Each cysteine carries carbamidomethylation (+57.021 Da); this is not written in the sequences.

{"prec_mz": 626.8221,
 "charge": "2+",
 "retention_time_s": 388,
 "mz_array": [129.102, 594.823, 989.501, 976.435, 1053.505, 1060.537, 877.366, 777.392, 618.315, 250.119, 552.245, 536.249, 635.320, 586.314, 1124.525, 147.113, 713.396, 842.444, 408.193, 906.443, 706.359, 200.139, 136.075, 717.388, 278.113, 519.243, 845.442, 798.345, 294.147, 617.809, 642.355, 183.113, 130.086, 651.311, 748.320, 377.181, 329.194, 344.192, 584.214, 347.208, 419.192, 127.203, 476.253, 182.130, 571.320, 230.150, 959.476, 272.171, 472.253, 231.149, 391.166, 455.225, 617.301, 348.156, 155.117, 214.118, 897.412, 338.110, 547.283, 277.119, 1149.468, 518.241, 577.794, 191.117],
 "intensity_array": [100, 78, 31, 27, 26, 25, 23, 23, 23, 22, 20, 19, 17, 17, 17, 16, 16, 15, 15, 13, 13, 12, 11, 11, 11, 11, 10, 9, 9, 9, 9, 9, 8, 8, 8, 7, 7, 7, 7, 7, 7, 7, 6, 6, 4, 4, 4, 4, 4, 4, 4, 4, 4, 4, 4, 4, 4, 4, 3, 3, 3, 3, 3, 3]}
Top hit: KAFEAAVQNM(+15.99)K [secure, 99%]
Elemental formula: C54H89N15O17S
Mass error: +1.2 ppm
Matched intensity: 71%
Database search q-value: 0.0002
Neutral mass: 1251.630 Da
Residues the ladder does not order: none
Peak identities: y1-H2O = 129.102, precursor-CH4SO^2 = 594.823, y9-CH4SO = 989.501, y9 = 1053.505, y10-CH4SO = 1060.537, y7 = 777.392, b6 = 618.315, y4 = 536.249, y5 = 635.320, y10 = 1124.525, y1 = 147.113, y7-CH4SO = 713.396, y3 = 408.193, y8 = 906.443, y6 = 706.359, b2 = 200.139, b7 = 717.388, b8 = 845.442, y2 = 294.147, precursor-H2O^2 = 617.809, y6-CH4SO = 642.355, b2-NH3 = 183.113, y1-NH3 = 130.086, b3-H2O = 329.194, y3-CH4SO = 344.192, b3 = 347.208, internal AFEA = 419.192, b4 = 476.253, b2-H2O = 182.130, y5-CH4SO = 571.320, y2-CH4SO = 230.150, b9 = 959.476, y4-CH4SO = 472.253, y3-NH3 = 391.166, internal AFE = 348.156, b5 = 547.283, y2-NH3 = 277.119, y9-H2O^2 = 518.241
Looks chimeric with: NYVENDAGSER [z=2] - b2 = 278.113, b3 = 377.181, y7 = 748.320, y8 = 877.366, y9 = 976.435

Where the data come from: Enzyme used for proteolysis: trypsin. The technique used to fragment the peptides was HCD.